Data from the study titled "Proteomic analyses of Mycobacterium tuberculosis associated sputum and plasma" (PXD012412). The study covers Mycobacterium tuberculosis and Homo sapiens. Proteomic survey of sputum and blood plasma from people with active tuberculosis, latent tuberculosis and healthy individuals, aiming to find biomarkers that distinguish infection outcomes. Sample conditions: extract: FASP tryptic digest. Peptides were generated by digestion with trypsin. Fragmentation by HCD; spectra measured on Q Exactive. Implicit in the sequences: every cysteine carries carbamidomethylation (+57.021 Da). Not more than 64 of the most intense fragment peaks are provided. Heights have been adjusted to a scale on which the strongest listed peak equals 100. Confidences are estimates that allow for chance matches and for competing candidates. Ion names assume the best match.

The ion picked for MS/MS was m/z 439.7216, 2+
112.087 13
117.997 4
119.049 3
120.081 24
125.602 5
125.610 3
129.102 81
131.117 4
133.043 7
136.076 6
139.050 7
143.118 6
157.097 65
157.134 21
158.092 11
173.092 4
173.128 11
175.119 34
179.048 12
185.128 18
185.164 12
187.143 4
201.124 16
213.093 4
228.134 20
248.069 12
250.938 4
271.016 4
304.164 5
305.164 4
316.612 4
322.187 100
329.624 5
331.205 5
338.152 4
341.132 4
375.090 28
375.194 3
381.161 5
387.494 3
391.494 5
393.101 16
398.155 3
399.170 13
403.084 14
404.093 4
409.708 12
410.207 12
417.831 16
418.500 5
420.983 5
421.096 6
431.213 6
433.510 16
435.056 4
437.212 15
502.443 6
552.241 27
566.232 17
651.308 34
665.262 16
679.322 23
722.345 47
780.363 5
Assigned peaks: 175.119 y1 | 304.164 y2 | 651.308 y5 | 722.345 y6 | 157.097 b2 | 228.134 b3 | 158.092 y1-NH3 | 129.102 a2 | 112.087 immonium R-NH3 | 120.081 immonium F
Best candidate: GVAFAEER
Reliability: high
Could also be: none
Modifications: none | Chemical formula: C38H59N11O13 | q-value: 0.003 | From protein: Conserved protein of uncharacterized function, possibly extracellular (lytM, A0A045IYF8) | Position in protein: 183-190